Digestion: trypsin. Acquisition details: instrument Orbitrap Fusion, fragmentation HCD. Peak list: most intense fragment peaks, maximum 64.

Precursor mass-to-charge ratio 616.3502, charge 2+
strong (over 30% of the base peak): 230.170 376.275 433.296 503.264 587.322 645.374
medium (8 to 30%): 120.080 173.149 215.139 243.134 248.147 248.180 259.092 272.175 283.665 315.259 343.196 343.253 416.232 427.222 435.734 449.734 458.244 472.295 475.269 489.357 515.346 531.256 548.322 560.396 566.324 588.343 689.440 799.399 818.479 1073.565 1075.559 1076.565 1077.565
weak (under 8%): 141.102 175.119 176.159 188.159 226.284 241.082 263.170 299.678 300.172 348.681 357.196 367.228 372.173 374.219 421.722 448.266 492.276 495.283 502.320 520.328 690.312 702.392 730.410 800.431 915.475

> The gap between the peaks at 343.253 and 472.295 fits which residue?
Observed 129.042, residue mass 129.043, matched to glutamate (E).

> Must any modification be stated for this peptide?
Yes. Modification list: a TMT 6/10/11-plex tag on the N-terminus and a TMT 6/10/11-plex tag on K7.

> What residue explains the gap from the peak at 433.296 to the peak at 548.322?
A difference of 115.026 is observed; it matches aspartate (D), residue mass 115.027.

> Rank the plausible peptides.
(+229.16)-LEDPDGK(+229.16) (very high, 99%)

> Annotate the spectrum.
- 230.17: cleaved tag
- 315.26: a_1
- 343.25: b_1
- 376.28: y_1
- 433.30: y_2
- 472.30: b_2
- 548.32: y_3
- 587.32: b_3
- 645.37: y_4
- 799.40: b_5

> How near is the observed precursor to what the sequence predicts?
That is an error of -0.3 ppm, since the calculated m/z is 616.3504.

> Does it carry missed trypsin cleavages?
No.

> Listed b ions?
b1, b2, b3 and b5.

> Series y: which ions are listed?
y1, y2, y3 and y4.